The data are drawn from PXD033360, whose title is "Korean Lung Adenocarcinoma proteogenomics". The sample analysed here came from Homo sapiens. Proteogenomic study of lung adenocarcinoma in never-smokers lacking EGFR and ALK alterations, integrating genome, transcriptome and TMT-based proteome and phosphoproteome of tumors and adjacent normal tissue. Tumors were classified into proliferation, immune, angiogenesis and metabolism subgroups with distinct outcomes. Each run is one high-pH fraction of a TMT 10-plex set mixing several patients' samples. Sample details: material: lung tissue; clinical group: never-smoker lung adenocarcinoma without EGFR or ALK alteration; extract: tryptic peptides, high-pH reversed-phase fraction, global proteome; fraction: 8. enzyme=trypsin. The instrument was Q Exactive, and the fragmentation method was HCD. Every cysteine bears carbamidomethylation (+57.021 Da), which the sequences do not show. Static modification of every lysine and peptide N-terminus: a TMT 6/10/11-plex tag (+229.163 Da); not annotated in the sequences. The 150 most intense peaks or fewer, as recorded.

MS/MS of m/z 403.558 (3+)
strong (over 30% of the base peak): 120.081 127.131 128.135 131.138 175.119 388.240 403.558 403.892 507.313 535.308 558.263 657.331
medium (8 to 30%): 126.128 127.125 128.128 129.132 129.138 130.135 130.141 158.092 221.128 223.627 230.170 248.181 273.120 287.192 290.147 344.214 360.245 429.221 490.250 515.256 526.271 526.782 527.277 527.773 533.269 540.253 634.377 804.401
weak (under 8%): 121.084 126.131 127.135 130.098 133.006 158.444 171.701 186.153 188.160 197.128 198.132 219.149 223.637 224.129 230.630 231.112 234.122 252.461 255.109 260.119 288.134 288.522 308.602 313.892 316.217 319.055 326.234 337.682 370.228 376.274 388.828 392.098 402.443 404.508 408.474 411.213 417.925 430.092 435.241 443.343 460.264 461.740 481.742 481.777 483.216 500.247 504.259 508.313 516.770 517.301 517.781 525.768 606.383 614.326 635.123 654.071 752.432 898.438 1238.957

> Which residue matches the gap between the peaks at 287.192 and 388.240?
It works out to 101.048, which fits threonine (T) (residue mass 101.048).

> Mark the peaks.
175.119: y1 | 290.147: y2 | 223.627: y3++ | 337.682: y5++ | 411.213: y6++ | 461.740: y7++ | 287.192: b1 | 388.240: b2 | 535.308: b3 | 634.377: b4 | 460.264: b6++ | 517.781: b7++ | 158.092: y1-NH3 | 273.120: y2-NH3 | 429.221: y3-NH3 | 558.263: y4-NH3 | 657.331: y5-NH3 | 804.401: y6-NH3 | 370.228: b2-H2O | 517.301: b3-H2O | 360.245: a2 | 507.313: a3 | 606.383: a4 | 403.558: precursor+++ | 500.247: int(VERD) | 120.081: imm. F | 230.170: cleaved tag | 126.128: reporter | 126.131: reporter | 127.125: reporter | 127.131: reporter | 127.135: reporter | 128.128: reporter | 128.135: reporter | 129.132: reporter | 129.138: reporter | 130.135: reporter | 130.141: reporter | 131.138: reporter | 121.084: imm. F isotope | 224.129: y3++ isotope | 403.892: precursor+++ isotope | 508.313: a3 isotope

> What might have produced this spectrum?
GTFVERDR
P(correct): 99%

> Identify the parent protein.
U1 small nuclear ribonucleoprotein A (SNRPA, P09012), residues 99 to 106.

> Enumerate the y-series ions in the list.
y1, y2, y3, y5, y6 and y7.

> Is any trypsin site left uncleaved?
Yes; the enzyme missed 1, after R6.